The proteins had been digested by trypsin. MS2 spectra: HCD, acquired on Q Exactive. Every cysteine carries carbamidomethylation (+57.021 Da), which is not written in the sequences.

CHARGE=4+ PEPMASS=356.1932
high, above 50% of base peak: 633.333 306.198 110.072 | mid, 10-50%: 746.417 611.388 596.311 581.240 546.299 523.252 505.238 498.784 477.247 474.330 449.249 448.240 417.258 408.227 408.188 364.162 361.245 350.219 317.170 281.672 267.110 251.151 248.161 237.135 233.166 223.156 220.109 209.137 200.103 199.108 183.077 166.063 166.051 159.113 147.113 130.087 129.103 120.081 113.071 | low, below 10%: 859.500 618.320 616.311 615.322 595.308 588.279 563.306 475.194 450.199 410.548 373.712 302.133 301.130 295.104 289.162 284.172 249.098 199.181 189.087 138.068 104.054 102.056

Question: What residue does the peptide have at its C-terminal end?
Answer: Lysine [K].

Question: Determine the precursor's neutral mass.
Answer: The m/z less the proton mass (1.00728), all multiplied by 4, is 1420.744 Da.

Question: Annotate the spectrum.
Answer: {"102.056": "imm. E", "110.072": "imm. H", "129.103": "y1-H2O", "130.087": "y1-NH3", "147.113": "y1", "183.077": "b2-NH3", "200.103": "b2", "317.170": "y6^2", "364.162": "int. PEH", "373.712": "y7^2", "408.188": "b4-H2O", "408.227": "y11^3", "417.258": "y4", "477.247": "int. PEHI", "498.784": "y9^2", "523.252": "b10-NH3^2", "546.299": "y5", "563.306": "y10^2", "615.322": "y6-H2O", "616.311": "y6-NH3", "633.333": "y6", "746.417": "y7", "859.500": "y8"}

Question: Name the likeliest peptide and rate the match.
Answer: AQPEHIISEGRGK
Match probability: 99%

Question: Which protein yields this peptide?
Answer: 3-mercaptopyruvate sulfurtransferase (Mpst, Q99J99), residues 283 to 295.

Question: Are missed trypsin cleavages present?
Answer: 1, C-terminal to R11.

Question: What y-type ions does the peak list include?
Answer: y1, y4, y5, y6, y7, y8, y9, y10 and y11.

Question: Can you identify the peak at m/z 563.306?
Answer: The peak at m/z 563.306 is y10^2: the last 10 residues (EHIISEGRGK), charge 2+.